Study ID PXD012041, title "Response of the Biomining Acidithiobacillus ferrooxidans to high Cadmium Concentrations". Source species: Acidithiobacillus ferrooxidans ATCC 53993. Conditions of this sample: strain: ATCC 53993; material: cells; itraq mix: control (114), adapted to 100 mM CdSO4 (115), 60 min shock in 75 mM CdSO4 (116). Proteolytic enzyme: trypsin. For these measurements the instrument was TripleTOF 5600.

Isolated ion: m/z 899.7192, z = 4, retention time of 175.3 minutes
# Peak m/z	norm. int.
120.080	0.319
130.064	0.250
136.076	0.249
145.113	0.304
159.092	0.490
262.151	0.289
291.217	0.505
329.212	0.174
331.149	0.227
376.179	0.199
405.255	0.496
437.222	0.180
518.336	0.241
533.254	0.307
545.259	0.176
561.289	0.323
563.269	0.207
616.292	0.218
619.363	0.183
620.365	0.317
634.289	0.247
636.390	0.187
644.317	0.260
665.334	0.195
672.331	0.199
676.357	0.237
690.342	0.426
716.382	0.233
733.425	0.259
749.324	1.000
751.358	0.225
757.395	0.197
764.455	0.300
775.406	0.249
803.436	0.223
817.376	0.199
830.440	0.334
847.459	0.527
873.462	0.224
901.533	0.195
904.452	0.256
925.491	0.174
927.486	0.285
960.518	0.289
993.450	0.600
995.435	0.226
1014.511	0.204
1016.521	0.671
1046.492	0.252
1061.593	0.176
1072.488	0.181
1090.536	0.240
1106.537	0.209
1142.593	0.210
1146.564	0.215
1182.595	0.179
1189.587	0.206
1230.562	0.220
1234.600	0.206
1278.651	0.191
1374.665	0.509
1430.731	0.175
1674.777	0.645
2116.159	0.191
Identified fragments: 262.15 [y2 +SR]; 563.27 [y5 +SVD]; 676.36 [y6 +I]; 1090.54 [y10]; 1189.59 [y11 +V]; 1430.73 [y14 +GAL]; 2116.16 [y19]; 533.25 [b3 +[iTRAQ4plex]-QME]; 634.29 [b4 +T]; 749.32 [b5 +D]; 993.45 [b7 +PF]; 1106.54 [b8 +I]; 1234.60 [b9 +Q]; 545.26 [y5-H2O]; 616.29 [b4-H2O]; 120.08 [immonium F]
Top candidate: [iTRAQ4plex]-QMETDPFIQFVVANEK[iTRAQ4plex]GALVEGEVISVDSR 90%
Modified residues: an iTRAQ 4-plex tag on the N-terminus and an iTRAQ 4-plex tag on K16 | Molecular formula: C153[13C]6H255N39[15N]2O51S | Calculated mass: 3594.8483 Da | Explained intensity: 26% | Backbone bonds with an ion: 13 of 29 | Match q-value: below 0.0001 | Protein match: 30S ribosomal protein S1 (DN052_02460, A0A2W1K5E4) | Protein positions: 444-473 | Taxon: Acidithiobacillus ferrooxidans | Order taken from the database: Q1-E3, P6-F7, F10-V11, V12-K16, G17-L19, E21-V24, S26-D28, S29-R30